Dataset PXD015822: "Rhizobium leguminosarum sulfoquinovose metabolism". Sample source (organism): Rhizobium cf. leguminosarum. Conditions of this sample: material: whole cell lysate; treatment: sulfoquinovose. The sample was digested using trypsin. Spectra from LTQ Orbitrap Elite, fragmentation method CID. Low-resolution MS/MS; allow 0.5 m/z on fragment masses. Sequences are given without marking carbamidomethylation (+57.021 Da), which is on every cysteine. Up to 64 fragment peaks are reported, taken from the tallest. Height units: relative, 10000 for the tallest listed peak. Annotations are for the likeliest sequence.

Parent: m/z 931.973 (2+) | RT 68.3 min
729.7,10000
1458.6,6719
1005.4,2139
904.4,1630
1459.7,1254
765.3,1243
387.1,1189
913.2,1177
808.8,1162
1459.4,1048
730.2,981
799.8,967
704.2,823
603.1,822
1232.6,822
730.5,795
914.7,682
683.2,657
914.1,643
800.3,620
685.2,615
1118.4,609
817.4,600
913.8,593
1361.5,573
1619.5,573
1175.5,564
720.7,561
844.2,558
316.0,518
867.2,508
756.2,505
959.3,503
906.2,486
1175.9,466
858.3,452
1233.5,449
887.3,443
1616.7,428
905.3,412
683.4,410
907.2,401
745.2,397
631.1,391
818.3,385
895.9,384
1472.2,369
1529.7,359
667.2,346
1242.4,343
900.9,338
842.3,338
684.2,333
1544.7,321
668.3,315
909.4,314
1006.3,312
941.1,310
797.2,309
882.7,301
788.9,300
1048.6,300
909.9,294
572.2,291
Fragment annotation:
603.1: y5
704.2: y6
817.4: y7
904.4: y8
1005.4: y9
1118.4: y10
1175.5: y11
1232.6: y12
1458.6: y14
729.7: y14++
1529.7: y15
765.3: y15++
1616.7: y16
808.8: y16++
631.1: b6
745.2: b8
858.3: b9
959.3: b10
1619.5: b16
800.3: y7-NH3
887.3: y8-NH3
799.8: y16-H2O++
316.0: b3-H2O
387.1: b4-H2O
818.3: y7 M+1
905.3: y8 M+1
1006.3: y9 M+1
1233.5: y12 M+1
Proposed peptide: VFSAPEGGLTSLTTEEPK (0.99)
PTMs: none; Elemental formula: C82H131N19O30; Theoretical neutral mass: 1861.9309 Da; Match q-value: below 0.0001; Order not shown by the fragments: V1-F2, P5-E6, T14-E16, P17-K18